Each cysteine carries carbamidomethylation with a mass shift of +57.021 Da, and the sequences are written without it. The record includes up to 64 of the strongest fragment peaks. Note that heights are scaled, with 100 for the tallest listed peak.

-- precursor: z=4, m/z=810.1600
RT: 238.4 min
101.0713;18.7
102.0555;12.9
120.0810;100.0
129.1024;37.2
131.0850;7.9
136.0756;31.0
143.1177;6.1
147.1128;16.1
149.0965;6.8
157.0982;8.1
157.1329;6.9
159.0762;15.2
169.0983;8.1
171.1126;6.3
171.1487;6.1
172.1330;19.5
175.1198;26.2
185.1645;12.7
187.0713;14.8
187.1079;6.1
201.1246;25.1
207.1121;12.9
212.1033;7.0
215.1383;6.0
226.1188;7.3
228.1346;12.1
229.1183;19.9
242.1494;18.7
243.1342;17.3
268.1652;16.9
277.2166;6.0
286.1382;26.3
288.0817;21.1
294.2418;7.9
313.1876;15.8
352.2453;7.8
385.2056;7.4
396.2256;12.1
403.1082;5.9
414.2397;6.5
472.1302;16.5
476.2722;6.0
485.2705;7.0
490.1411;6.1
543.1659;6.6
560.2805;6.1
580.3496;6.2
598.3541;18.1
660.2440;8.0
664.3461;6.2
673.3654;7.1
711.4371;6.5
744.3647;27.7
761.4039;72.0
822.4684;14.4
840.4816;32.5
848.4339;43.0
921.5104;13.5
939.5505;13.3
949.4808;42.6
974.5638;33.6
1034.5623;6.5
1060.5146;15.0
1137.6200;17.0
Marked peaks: 147.1128 is y1 +K | 476.2722 is y4 +ESL | 664.3461 is y6 +ST | 761.4039 is y7 +P | 848.4339 is y8 +S | 949.4808 is y9 +T | 485.2705 is b5 | 598.3541 is b6 +L | 711.4371 is b7 +L | 840.4816 is b8 +E | 939.5505 is b9 +V | 129.1024 is y1-18 | 1060.5146 is y10-17 | 268.1652 is b3-18 | 396.2256 is b4-18 | 580.3496 is b6-18 | 822.4684 is b8-18 | 143.1177 is internal-VA-28 | 159.0762 is internal-AS | 171.1126 is internal-VA | 201.1246 is internal-SL | 215.1383 is internal-TL | 229.1183 is internal-EV | 242.1494 is internal-LQ | 243.1342 is internal-LE | 286.1382 is internal-TSP | 288.0817 is internal-DDG | 313.1876 is internal-LQA | 385.2056 is internal-GDVL | 403.1082 is internal-DDGD | 101.0713 is Imm-Q | 102.0555 is Imm-E | 120.0810 is Imm-F
Putative peptide: ATLQALLEVVASDDGDVLDSFQTSPSTESLK as its M+1 isotope
Match probability: 0.90
Modifications: none
Chemical formula: C139H226N34O54
Cleavages seen: 11 of 30
Protein: Rho GTPase-activating protein 4 (ARHGAP4, P98171)
Position in protein: 385-415
Species: Homo sapiens

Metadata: Sample from Homo sapiens. Sample conditions: material: peripheral blood mononuclear cells; treatment: untreated control; extract: cytoplasmic proteins; method: LC-MS/MS, Q Exactive. Digestion: trypsin. Note that fragmentation was by HCD.